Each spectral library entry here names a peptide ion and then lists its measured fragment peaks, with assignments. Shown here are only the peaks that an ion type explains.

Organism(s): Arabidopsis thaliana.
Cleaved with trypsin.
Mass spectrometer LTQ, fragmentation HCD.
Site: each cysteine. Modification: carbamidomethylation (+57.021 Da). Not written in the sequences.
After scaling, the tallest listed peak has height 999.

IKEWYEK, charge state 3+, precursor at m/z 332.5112
754.336 <97> [y5],
625.299 <85> [y4],
441.720 <179> [y6 2+],
439.217 <97> [y3],
433.208 <166> [y6-NH3 2+],
276.156 <76> [y2],
258.149 <129> [y2-H2O],
159.091 <215> [immonium W],
147.113 <974> [y1],
136.076 <614> [immonium Y],
130.086 <563> [y1-NH3],
129.102 <999> [y1-H2O],
102.055 <217> [immonium E]
ID confidence: 90%